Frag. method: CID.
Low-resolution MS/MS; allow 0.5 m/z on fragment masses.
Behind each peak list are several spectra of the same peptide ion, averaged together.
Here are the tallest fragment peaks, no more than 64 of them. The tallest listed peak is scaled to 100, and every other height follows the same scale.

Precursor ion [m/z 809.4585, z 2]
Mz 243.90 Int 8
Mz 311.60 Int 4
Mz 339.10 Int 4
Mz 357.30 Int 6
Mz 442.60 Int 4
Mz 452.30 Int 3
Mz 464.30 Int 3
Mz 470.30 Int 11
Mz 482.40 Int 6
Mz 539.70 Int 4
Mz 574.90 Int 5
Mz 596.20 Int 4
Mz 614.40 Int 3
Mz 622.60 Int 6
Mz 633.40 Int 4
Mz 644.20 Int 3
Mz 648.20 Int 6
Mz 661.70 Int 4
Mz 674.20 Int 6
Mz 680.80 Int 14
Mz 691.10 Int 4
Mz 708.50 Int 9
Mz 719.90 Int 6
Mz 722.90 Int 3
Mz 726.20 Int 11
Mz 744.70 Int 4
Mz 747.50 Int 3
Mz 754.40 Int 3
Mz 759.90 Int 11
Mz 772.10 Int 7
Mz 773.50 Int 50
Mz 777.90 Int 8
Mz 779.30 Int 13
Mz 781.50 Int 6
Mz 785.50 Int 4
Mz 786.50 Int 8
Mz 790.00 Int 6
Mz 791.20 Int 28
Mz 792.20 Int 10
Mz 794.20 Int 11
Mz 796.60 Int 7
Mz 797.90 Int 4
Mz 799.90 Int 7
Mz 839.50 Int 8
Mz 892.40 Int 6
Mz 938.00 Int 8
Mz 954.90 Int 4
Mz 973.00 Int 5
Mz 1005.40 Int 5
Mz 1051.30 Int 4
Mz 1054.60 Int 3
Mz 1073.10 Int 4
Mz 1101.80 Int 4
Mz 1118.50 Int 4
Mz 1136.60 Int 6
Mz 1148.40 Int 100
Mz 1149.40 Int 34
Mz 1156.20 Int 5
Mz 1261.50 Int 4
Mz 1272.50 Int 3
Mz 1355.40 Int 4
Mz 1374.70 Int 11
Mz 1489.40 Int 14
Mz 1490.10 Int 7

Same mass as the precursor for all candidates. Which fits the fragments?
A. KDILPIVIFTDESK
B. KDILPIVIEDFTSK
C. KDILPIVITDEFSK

Option: B; peptide: KDILPIVIEDFTSK. In terms of matched b and y ions, the counts are 15 for A, 17 for B and 15 for C.

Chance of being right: 99%
Fragment annotation:
| m/z | ion |
|---|---|
| 243.90 | b2+ |
| 339.10 | b3-H2O+ |
| 452.30 | b4-H2O+ |
| 470.30 | b4+ |
| 574.90 | y10++ |
| 726.20 | y6+ |
| 779.30 | b7+ |
| 892.40 | b8+ |
| 1051.30 | y9+ |
| 1118.50 | b10-H2O+ |
| 1136.60 | b10+ |
| 1148.40 | y10+ |
| 1149.40 | y10+ M+1 |
| 1261.50 | y11+ |
| 1374.70 | y12+ |
| 1489.40 | y13+ |